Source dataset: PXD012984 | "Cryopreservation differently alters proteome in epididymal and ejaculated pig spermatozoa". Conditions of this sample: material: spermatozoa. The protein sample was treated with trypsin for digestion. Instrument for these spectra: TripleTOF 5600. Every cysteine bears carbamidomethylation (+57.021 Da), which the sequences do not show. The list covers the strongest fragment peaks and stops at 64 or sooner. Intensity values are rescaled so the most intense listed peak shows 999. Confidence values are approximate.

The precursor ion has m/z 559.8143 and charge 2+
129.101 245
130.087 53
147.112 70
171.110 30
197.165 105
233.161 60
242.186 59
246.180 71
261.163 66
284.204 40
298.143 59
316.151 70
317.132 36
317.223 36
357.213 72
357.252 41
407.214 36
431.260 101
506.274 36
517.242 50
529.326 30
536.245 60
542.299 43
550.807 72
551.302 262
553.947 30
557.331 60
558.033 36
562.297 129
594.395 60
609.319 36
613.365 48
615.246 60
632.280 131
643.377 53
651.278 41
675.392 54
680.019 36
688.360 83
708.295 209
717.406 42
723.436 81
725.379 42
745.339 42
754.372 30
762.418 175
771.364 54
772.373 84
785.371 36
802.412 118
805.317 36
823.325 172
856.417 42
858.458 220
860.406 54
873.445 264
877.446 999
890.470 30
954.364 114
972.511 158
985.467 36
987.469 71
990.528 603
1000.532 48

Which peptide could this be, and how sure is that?
KIDSLMNAVK
Match confidence: 0.99
Alternative assignments: none found

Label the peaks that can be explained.
y1-H2O+ at 129.101 | y1-NH3+ at 130.087 | y1+ at 147.112 | b2+ at 242.186 | y2+ at 246.180 | IDS internal at 316.151 | y3+ at 317.223 | b3+ at 357.213 | y4+ at 431.260 | precursor-H2O++ at 550.807 | precursor-NH3++ at 551.302 | b5+ at 557.331 | y5+ at 562.297 | y6+ at 675.392 | b6+ at 688.360 | y7+ at 762.418 | b7-NH3+ at 785.371 | b7+ at 802.412 | b8-NH3+ at 856.417 | y8-NH3+ at 860.406 | b8+ at 873.445 | y8+ at 877.446 | b9+ at 972.511 | y9+ at 990.528

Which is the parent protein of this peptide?
Outer dense fiber protein 2 (ODF2, A0A8D1AI12), residues 79 to 88.

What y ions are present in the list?
y1, y2, y3, y4, y5, y6, y7, y8 and y9.

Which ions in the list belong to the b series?
b2, b3, b5, b6, b7, b8 and b9.